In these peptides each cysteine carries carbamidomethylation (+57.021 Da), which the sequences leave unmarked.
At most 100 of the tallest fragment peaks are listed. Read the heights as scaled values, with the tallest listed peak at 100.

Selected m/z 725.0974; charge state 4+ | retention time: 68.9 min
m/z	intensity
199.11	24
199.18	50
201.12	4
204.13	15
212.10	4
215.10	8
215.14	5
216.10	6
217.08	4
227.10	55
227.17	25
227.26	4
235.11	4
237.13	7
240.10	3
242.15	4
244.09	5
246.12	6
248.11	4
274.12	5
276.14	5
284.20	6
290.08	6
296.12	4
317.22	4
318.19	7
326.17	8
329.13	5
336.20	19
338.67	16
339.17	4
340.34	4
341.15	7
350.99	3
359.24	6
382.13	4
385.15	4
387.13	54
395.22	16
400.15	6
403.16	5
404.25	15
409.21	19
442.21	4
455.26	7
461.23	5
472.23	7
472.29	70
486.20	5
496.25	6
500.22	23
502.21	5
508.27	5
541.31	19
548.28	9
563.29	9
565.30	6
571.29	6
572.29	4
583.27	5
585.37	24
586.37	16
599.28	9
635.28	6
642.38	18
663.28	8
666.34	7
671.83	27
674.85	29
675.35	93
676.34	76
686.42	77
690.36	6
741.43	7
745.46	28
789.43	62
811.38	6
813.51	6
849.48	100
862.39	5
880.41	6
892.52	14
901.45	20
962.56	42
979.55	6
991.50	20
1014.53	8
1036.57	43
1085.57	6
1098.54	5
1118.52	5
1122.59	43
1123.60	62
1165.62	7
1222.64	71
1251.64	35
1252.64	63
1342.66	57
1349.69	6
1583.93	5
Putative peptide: HVVPDQLMAFGGSSEPCALCSLHSIGK (prob. 99%)
Modifications: only the fixed ones
Explained intensity: 28%
Protein: Macrophage migration inhibitory factor (MIF, P14174)
Ion assignments: y2 = 204.13 | y3 = 317.22 | y4 = 404.25 | y5 = 541.31 | y7 = 741.43 | y8 = 901.45 | y9 = 1014.53 | y10 = 1085.57 | y12 = 1342.66 | y12^2 = 671.83 | y17^2 = 880.41 | b2 = 237.13 | b3 = 336.20 | b5 = 548.28 | b6 = 676.34 | b6^2 = 338.67 | b7 = 789.43 | b7^2 = 395.22 | b9 = 991.50 | b9^2 = 496.25 | b3-H2O = 318.19 | internal AFG = 276.14 | internal PCA = 329.13 | internal PDQ = 341.15 | internal EPC = 387.13 | internal PCAL = 442.21

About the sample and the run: This one is from Homo sapiens. The sample: clinical group: rheumatoid arthritis; material: CD19+ B cells; treatment: tocilizumab; time: 4 months; method: LC-MS/MS Q Exactive. Fragmentation | HCD.